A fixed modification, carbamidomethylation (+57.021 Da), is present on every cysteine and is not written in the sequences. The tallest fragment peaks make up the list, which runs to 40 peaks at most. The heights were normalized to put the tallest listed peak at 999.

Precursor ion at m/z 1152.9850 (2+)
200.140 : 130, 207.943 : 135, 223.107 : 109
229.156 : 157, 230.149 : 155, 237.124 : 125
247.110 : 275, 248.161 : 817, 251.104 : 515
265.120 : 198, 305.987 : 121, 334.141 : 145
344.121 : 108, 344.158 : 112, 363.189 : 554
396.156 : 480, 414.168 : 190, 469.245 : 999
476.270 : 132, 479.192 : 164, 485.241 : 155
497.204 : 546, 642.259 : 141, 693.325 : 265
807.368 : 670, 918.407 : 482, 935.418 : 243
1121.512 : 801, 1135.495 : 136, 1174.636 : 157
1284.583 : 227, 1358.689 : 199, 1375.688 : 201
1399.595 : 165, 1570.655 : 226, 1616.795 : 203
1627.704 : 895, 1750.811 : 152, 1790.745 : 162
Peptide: YSYTYGGNDYWQNGCIDTK, 0.99
Modifications: only the fixed ones
Chemical formula: C102H137N25O35S
Theoretical neutral mass: 2303.9430 Da
Share of listed intensity explained: 72%
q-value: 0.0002
Source protein: Uncharacterized protein (NEMVEDRAFT_v1g233380, A7SMG5)
Species: Nematostella vectensis
Assigned peaks: y2+ +TK (248.161); y3+ +D (363.189); y4+ +I (476.270); y6+ +GC (693.325); y7+ +N (807.368); y8+ +Q (935.418); y9+ +W (1121.512); y10+ +Y (1284.583); y11+ +D (1399.595); y13+ +GN (1570.655); y14+ +G (1627.704); y15+ +Y (1790.745); b2+ +YS (251.104); b3+ +Y (414.168); y2-H2O+ (230.149); y8-NH3+ (918.407); b3-H2O+ (396.156); b4-H2O+ (497.204); a2+ (223.107); int(YT-CO) (237.124); int(YT-H2O) (247.110); int(YT) (265.120); int(GGND) (344.121)

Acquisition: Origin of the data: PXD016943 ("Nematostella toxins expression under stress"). Taxon: Nematostella vectensis. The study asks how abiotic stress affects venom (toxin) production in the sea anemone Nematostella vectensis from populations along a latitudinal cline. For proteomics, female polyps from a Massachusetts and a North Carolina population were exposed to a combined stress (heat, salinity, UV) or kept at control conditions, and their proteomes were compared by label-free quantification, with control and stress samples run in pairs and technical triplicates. Experimental condition: material: whole polyps (3 females pooled); strain: North Carolina population; treatment: control (20 °C, normal conditions). The peptides result from digestion with trypsin. Instrument: Q Exactive (fragmentation by HCD).